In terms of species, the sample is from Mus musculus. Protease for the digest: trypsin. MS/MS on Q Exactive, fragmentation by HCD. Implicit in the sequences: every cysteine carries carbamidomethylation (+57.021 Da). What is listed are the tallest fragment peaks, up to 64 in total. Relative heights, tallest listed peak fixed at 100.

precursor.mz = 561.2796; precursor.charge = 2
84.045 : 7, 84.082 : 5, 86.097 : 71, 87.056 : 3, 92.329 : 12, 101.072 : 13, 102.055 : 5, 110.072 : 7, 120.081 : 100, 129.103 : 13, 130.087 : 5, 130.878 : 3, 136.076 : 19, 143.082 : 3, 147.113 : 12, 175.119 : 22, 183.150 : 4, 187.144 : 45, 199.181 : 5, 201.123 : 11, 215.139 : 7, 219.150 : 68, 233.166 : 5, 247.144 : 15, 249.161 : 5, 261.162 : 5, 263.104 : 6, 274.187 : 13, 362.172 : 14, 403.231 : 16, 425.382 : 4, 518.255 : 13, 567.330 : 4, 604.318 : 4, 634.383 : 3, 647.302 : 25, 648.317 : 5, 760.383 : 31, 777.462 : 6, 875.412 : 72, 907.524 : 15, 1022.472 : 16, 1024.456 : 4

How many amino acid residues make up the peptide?
Its length is 9 residues.

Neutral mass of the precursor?
1120.545 Da, from (m/z − 1.00728) × 2.

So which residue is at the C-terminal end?
Arginine, i.e. R.

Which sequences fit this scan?
VFDLEDEVR
Estimated confidence: secure, 99%

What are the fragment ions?
y1+ at 175.119; y2+ at 274.187; y3+ at 403.231; y4+ at 518.255; y5+ at 647.302; y6+ at 760.383; y7+ at 875.412; y8+ at 1022.472; b2+ at 247.144; b3+ at 362.172; a2+ at 219.150; FD internal at 263.104; imm(E-H2O) at 84.045; imm(L/I) at 86.097; imm(E) at 102.055; imm(F) at 120.081

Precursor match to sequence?
The theoretical value, m/z 561.2773, yields a relative error of +4.1 ppm.

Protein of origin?
WD repeat-containing protein 18 (Wdr18, Q4VBE8), residues 401 to 409.

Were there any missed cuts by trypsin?
It has none.